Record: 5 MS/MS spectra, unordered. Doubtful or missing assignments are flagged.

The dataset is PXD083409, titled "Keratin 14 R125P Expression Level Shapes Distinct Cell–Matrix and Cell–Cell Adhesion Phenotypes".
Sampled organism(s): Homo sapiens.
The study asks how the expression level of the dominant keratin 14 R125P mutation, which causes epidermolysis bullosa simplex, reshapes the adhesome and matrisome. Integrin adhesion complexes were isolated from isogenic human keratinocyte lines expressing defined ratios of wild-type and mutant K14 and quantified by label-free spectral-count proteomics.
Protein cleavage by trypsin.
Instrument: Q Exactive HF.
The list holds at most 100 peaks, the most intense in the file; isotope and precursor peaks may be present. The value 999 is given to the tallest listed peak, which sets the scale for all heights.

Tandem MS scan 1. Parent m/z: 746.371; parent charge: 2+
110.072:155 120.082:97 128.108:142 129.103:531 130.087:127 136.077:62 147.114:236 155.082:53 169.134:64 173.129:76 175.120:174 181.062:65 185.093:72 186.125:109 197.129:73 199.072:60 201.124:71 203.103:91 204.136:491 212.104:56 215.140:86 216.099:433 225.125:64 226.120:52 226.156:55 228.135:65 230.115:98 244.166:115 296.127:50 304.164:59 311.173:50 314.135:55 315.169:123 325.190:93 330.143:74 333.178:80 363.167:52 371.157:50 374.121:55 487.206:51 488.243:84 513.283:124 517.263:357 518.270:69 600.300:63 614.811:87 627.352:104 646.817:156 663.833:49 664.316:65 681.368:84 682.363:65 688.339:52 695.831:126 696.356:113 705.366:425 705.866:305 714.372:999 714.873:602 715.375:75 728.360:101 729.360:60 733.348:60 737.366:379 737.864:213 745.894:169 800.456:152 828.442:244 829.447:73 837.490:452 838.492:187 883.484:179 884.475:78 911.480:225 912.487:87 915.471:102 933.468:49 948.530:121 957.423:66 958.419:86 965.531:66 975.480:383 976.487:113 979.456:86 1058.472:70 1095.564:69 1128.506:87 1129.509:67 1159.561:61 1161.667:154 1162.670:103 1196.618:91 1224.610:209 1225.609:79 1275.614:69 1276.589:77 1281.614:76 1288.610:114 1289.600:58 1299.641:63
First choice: [+42.0106]-LSNRPAFM[+15.9949]PSEGK (confidence 80%) / [+42.0106]-ISNRPAFM[+15.9949]PSEGK (confidence 10%)
Leucine and isoleucine cannot be told apart here.
Marked peaks, taking the likeliest candidate: 120.08 imm(F); 128.11 a1; 129.10 y1-H2O; 130.09 y1-NH3; 147.11 y1; 186.13 y2-H2O; 204.14 y2; 215.14 a2; 225.13 b2-H2O; 296.13 internal-PSE-H2O; 314.14 internal-PSE; 315.17 y3-H2O; 333.18 y3; 371.16 internal-PSEG; 488.24 b8++; 513.28 b4; 517.26 y5; 518.27 y5 iso1; 600.30 y6-CH4SO; 664.32 b12-H2O++; 681.37 b6; 714.37 p-CH4SO++; 714.87 p-CH4SO++ iso1; 715.38 p-CH4SO++ iso2; 737.37 p-H2O++; 737.86 p-H2O++ iso1; 828.44 b7; 829.45 b7 iso1; 911.48 b8-CH4SO; 912.49 b8-CH4SO iso1; 975.48 b8; 976.49 b8 iso1; 979.46 y9; 1095.56 b10-CH4SO; 1159.56 b10; 1224.61 b11-CH4SO; 1225.61 b11-CH4SO iso1; 1288.61 b11

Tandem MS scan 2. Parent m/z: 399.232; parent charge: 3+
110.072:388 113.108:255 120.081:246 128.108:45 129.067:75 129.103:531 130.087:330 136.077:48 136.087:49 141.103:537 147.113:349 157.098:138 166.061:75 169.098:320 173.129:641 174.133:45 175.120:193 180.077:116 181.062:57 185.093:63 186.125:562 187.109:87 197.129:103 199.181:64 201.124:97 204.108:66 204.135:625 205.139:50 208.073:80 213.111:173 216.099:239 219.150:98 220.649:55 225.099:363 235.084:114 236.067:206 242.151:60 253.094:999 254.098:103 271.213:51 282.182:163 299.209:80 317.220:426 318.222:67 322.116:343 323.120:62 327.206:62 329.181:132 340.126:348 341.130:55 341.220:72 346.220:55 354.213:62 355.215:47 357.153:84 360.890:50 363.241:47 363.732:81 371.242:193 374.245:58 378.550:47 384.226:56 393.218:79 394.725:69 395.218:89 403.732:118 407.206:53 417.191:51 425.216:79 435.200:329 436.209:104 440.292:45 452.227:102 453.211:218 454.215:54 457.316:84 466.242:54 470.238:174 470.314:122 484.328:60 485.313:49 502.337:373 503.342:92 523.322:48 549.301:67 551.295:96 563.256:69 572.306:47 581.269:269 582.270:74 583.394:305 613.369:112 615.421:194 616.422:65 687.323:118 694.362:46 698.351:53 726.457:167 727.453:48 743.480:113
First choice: DHSIQIK[+57.0215]IGK (confidence 75%)
Marked peaks: 110.07 imm(H); 129.10 y1-H2O; 130.09 y1-NH3; 147.11 y1; 173.13 internal-SI-CO; 174.13 internal-SI-CO iso1; 186.13 y2-H2O; 187.11 y2-NH3; 201.12 internal-SI; 204.14 y2; 205.14 y2 iso1; 225.10 a2; 235.08 b2-H2O; 242.15 internal-IQ; 253.09 b2; 254.10 b2 iso1; 299.21 y3-H2O; 317.22 y3; 318.22 y3 iso1; 322.12 b3-H2O; 323.12 b3-H2O iso1; 329.18 internal-SIQ; 340.13 b3; 341.13 b3 iso1; 360.89 y9+++; 363.73 y6-NH3++; 425.22 a4; 435.20 b4-H2O; 453.21 b4; 454.22 b4 iso1; 466.24 internal-HSIQ; 484.33 y4-H2O; 485.31 y4-NH3; 502.34 y4; 503.34 y4 iso1; 563.26 b5-H2O; 581.27 b5; 582.27 b5 iso1; 615.42 y5; 616.42 y5 iso1; 694.36 b6; 726.46 y6-NH3; 743.48 y6

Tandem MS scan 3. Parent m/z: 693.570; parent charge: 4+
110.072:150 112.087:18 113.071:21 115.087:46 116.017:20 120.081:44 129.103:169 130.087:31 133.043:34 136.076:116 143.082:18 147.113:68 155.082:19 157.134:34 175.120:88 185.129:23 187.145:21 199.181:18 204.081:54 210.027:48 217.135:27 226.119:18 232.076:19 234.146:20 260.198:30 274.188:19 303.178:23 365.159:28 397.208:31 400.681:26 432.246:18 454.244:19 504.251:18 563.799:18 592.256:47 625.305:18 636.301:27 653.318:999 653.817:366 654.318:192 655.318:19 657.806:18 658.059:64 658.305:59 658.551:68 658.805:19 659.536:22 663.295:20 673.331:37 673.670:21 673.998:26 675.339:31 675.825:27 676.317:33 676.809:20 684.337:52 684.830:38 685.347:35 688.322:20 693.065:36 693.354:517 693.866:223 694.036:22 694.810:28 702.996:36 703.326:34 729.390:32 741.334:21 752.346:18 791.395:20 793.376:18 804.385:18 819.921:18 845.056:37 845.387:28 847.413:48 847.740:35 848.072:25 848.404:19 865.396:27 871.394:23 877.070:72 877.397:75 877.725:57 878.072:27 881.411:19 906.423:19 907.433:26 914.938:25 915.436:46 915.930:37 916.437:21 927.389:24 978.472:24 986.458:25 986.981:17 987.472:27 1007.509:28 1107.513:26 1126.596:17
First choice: LAESHVESASNM[+15.9949]EQLTRETEDYSK picked at isotope +1 (confidence 55%)
Marked peaks: 110.07 imm(H); 112.09 imm(R-NH3); 129.10 y1-H2O; 130.09 y1-NH3; 136.08 imm(Y); 147.11 y1; 157.13 a2; 185.13 b2; 234.15 y2; 397.21 y3; 676.32 y11-H2O++; 676.81 y11-NH3++; 741.33 y12-NH3++; 871.39 y14-H2O++; 906.42 b9-H2O; 907.43 b9-H2O iso1; 1107.51 b11-H2O

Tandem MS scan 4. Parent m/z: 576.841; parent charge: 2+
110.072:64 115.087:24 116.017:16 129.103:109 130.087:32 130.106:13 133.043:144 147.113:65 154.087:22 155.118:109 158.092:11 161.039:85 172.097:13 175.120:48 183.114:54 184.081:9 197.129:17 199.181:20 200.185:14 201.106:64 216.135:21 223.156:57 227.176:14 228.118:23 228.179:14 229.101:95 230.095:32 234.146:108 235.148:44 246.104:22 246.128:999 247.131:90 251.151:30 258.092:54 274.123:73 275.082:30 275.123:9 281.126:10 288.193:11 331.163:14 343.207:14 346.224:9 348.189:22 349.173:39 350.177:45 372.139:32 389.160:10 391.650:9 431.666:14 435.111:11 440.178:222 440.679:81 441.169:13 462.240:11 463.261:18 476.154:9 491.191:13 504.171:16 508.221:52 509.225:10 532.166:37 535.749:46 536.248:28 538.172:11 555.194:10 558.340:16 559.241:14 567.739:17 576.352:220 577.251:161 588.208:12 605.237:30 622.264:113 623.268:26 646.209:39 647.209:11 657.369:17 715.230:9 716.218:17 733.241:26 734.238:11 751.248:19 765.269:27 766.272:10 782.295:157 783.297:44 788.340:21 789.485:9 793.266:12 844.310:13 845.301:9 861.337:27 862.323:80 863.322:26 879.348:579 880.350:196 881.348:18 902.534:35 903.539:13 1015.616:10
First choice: unidentified

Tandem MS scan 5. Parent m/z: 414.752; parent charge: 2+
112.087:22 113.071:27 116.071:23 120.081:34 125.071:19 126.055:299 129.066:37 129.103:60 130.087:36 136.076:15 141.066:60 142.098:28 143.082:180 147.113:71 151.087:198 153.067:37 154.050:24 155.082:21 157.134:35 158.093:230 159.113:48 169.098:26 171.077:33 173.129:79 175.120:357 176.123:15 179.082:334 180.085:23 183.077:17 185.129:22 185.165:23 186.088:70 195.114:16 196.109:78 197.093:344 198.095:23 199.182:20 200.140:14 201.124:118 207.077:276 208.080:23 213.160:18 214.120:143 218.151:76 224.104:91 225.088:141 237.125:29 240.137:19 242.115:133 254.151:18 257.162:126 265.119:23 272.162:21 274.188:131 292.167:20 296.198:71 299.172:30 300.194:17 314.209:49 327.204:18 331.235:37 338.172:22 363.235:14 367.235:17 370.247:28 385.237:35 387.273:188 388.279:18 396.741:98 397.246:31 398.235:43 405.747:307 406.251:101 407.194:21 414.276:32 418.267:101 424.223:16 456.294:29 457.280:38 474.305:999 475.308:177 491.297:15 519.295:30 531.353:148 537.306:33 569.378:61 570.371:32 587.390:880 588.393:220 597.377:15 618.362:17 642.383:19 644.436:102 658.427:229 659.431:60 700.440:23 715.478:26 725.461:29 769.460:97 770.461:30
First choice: [+42.0106]-QALSLVR (confidence 90%)
Elemental formula: C36H65N11O11
From protein: Laminin subunit gamma-2 (LAMC2, Q13753)
Residues: 788-794
Marked peaks: 112.09 imm(R-NH3); 143.08 a1; 157.13 internal-AL-CO; 158.09 y1-NH3; 171.08 b1; 173.13 internal-LS-CO; 175.12 y1; 176.12 y1 iso1; 185.13 internal-AL; 185.17 internal-LV-CO; 201.12 internal-LS; 213.16 internal-LV; 214.12 a2; 224.10 b2-H2O; 225.09 b2-NH3; 242.12 b2; 254.15 internal-ALS-H2O; 257.16 y2-NH3; 272.16 internal-ALS; 274.19 y2; 296.20 internal-LSL-H2O; 300.19 internal-SLV; 314.21 internal-LSL; 327.20 a3; 338.17 b3-NH3; 370.25 y3-NH3; 387.27 y3; 388.28 y3 iso1; 405.75 p-H2O++; 406.25 p-H2O++ iso1; 424.22 b4-H2O; 456.29 y4-H2O; 457.28 y4-NH3; 474.31 y4; 475.31 y4 iso1; 537.31 b5-H2O; 569.38 y5-H2O; 587.39 y5; 588.39 y5 iso1; 658.43 y6; 659.43 y6 iso1